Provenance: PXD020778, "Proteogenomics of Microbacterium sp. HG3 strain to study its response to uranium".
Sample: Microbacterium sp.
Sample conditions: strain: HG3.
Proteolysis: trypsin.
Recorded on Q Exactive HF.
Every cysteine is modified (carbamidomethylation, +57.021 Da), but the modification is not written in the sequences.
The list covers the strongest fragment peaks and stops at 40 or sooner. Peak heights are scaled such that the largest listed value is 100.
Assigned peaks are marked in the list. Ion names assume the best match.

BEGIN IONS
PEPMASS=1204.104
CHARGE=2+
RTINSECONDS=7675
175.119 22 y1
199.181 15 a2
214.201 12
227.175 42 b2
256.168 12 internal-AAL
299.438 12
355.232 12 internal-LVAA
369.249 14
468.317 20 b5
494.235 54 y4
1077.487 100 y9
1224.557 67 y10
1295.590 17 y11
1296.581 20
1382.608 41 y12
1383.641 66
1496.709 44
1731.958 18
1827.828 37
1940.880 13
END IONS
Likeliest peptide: LLVAALDSELSAFPEELDGFDR, probable, 90%
Mods: none; Elemental formula: C108H167N25O37; Share of listed intensity explained: 63%; Cleavages seen: 8 of 21; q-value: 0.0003; Observed mass: 2406.193 Da; Order not fixed by the main ion series: V3-A5, L6-L10, P14-D18, G19-D21